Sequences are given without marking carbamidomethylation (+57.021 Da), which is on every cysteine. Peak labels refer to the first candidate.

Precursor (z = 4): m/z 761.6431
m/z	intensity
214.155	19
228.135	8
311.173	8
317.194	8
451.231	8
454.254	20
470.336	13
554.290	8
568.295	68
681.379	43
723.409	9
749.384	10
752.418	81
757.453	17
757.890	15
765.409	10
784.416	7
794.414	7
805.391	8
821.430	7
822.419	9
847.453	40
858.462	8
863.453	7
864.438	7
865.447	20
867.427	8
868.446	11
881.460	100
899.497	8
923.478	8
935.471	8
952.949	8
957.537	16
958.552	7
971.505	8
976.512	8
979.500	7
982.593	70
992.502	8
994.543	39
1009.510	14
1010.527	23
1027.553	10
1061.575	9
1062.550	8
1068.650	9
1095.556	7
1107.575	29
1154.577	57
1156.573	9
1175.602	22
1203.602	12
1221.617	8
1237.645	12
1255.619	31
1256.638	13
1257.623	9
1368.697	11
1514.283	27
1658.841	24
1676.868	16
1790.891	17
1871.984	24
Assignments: y3 at 317.194, y4 at 454.254, y5 at 568.295, y6 at 681.379, y7 at 752.418, y8 at 881.460, y9 at 994.543, y10 at 1154.577, y11 at 1255.619, y12 at 1368.697, y13^2+ at 749.384, b8 at 899.497, y8-18 at 863.453, y8-17 at 864.438, y14-17^2+ at 805.391, b13-17^2+ at 765.409, b14-17 at 1658.841, b16-18 at 1871.984, a2 at 214.155, internal-LN at 228.135
Best hit: QIAKSELEKLNYEELTCLEAINHAAR (confidence 99%)
Formula: C131H215N37O44S
Theoretical neutral mass: 3042.5444 Da
Share of listed intensity explained: 49%
Bond coverage: 12 of 25
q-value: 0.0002
Source protein: Proteasome subunit alpha type (PRE10, A0A1D8PQW1)
Residues the ladder does not order: Q1-E8, K9-E13, A24-R26

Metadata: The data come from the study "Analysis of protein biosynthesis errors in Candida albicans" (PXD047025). The sample was obtained from Candida albicans. Conditions of this sample: strain: T0; genotype: wild type; material: cells; medium: YPD; time: exponential phase (OD 1.0-1.5). The sample was digested using trypsin. Run on Q Exactive.